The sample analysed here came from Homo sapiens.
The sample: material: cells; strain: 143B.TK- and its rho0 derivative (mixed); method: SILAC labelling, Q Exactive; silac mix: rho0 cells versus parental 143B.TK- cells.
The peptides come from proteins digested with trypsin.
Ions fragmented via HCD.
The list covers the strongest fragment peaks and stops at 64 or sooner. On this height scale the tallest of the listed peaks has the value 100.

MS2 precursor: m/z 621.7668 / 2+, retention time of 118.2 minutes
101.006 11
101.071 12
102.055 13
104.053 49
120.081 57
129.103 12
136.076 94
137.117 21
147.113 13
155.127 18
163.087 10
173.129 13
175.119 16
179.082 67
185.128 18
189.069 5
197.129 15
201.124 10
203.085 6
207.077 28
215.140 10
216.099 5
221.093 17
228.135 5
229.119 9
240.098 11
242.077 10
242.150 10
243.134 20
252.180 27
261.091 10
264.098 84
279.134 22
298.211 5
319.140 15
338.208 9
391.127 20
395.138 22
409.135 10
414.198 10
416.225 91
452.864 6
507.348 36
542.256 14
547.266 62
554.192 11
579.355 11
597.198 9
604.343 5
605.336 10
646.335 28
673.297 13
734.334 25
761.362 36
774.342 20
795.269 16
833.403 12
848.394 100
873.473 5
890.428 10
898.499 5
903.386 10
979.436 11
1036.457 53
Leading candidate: [+43.0058]-YGMSDVMPSGR - 0.99
Mods: carbamylation on the N-terminus
Formula: C50H79N15O18S2
Calculated mass: 1241.5169 Da
Bonds covered: 8 of 10
From protein: Pumilio homolog 1 (PUM1, Q14671)
Measured neutral mass: 1241.519 Da
Order taken from the database: P8-G10
Labelled peaks:
- 175.12: y1
- 416.23: y4
- 547.27: y5
- 646.34: y6
- 761.36: y7
- 848.39: y8
- 979.44: y9
- 1036.46: y10
- 207.08: b1
- 264.10: b2
- 395.14: b3
- 597.20: b5
- 179.08: a1
- 189.07: GM internal
- 391.13: GMSD internal
- 104.05: imm(M)
- 136.08: imm(Y)